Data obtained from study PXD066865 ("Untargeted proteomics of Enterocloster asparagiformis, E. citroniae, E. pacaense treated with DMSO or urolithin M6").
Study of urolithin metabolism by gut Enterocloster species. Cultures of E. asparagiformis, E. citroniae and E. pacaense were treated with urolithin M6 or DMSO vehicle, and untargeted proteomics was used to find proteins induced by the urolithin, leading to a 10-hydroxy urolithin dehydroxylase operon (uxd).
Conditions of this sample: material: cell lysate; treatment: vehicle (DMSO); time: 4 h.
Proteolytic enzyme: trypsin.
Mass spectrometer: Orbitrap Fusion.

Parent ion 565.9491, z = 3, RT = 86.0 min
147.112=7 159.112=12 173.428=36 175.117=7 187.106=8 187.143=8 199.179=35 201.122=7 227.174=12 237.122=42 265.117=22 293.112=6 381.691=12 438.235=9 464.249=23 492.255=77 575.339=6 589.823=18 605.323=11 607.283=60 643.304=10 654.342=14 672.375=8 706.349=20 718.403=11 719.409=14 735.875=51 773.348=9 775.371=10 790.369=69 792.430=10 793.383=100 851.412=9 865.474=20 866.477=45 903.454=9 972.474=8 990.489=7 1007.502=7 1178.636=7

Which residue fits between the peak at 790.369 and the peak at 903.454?
The gap equals 113.085 and corresponds to leucine or isoleucine (L/I), which has a residue mass of 113.084.

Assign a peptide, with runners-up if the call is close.
1) LDDKGNFISVDGPYR - 99%

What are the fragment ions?
internal SV-28 at 159.112 | y1 at 175.117 | internal SV at 187.106 | a2 at 201.122 | y4 at 492.255 | y5 at 607.283 | b6 at 643.304 | y6 at 706.349 | b7-17 at 773.348 | y7-18 at 775.371 | b7 at 790.369 | y7 at 793.383 | b8 at 903.454 | b9-18 at 972.474 | b9 at 990.489

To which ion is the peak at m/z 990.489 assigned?
m/z 990.489 corresponds to b9, i.e. the first 9 residues (LDDKGNFIS), charge 1+.

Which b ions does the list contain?
b6, b7, b8 and b9.

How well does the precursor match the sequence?
Calculated m/z 565.9494 implies an error of -0.5 ppm.